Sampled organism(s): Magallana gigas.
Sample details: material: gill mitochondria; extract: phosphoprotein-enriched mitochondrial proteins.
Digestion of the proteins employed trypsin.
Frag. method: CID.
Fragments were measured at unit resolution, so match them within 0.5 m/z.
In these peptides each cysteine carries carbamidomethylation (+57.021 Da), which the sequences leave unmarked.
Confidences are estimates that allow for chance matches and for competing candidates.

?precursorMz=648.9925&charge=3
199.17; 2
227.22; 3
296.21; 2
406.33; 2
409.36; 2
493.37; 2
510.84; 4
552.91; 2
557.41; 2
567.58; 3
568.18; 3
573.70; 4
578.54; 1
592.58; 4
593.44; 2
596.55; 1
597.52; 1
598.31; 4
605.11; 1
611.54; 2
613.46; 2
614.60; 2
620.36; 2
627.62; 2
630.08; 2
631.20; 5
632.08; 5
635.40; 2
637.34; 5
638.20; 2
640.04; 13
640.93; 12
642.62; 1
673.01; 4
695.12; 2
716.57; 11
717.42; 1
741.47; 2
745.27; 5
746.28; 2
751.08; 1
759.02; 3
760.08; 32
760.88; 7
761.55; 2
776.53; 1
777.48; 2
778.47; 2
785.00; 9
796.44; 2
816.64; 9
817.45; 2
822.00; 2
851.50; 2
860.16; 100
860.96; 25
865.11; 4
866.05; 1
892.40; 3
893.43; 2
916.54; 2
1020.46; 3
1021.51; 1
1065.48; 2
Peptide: IISISSCAQSHPSSIAMR
Assignment confidence: high
Monoisotopic mass: 1943.9557 Da; Backbone bonds with an ion: 8 of 17; Order not fixed by the main ion series: C7-A8, Q9-I15, A16-R18
What each peak is: y(10)^2 at 557.41, y(12)^2 at 673.01, y(13)^2 at 716.57, y(14)^2 at 760.08, y(15)^2 at 816.64, y(16)^2 at 860.16, y(17)^2 at 916.54, b(2) at 227.22, b(15)^2 at 785.00, b(3)-H2O at 296.21, b(4)-H2O at 409.36, a(2) at 199.17